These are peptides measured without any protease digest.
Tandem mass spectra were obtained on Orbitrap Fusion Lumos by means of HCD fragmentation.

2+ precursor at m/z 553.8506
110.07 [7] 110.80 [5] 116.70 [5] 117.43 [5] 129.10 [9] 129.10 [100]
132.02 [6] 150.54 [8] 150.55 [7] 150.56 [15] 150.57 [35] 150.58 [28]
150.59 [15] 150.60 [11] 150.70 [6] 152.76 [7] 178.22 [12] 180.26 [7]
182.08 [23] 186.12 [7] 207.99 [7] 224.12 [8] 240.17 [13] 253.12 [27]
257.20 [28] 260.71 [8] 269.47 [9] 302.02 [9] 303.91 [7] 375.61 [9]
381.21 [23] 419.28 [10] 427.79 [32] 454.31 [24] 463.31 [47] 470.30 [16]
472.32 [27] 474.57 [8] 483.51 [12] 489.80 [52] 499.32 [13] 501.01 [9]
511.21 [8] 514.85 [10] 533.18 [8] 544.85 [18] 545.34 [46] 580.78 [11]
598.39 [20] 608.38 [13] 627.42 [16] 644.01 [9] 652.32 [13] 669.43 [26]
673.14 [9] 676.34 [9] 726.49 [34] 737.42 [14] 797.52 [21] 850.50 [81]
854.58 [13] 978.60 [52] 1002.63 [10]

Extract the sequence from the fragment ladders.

The uncharged mass of the precursor at m/z 553.8506 (2+) is 1105.687 Da.

y ions, from the C-terminus, starting at water plus a proton (19.018):
y1 182.08: +163.06 = Y
y2 253.12: +71.04 = A
y3 381.21: +128.09 = K
y5 608.38: +227.17 = a mass that would fit K + V
y6 737.42: +129.04 = E
y7 850.50: +113.08 = L/I
y8 978.60: +128.10 = K
The gap from the last y ion to the whole peptide (MH+) is 128.09, which corresponds to K

For the b series, read from the N-terminus and start from a proton (1.007):
b2 257.20: +256.19 = tentatively K + K
b4 499.32: +242.12 = a mass that would fit E + L/I, or K + N, or N + Q
b5 627.42: +128.10 = K
b6 726.49: +99.07 = V
b7 854.58: +128.09 = K
Final b -> MH+ less water: 234.10 = a mass that would fit A + Y, or F + S, or H + P

Match = KKLEKVKAY, mass (calc.) = 1105.686 Da. The ladders do not distinguish L from I.

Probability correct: 0.99
Matched peaks: 182.08 (y_1), 253.12 (y_2), 381.21 (y_3), 608.38 (y_5), 737.42 (y_6), 850.50 (y_7), 978.60 (y_8), 489.80 (y_8 2+), 257.20 (b_2), 499.32 (b_4), 627.42 (b_5), 726.49 (b_6), 854.58 (b_7), 427.79 (b_7 2+), 463.31 (b_8 2+), 240.17 (b_2-NH3), 419.28 (b_7-NH3 2+), 454.31 (b_8-H2O 2+), 544.85 (prec-H2O 2+), 545.34 (prec-NH3 2+), 470.30 (int(LEKV))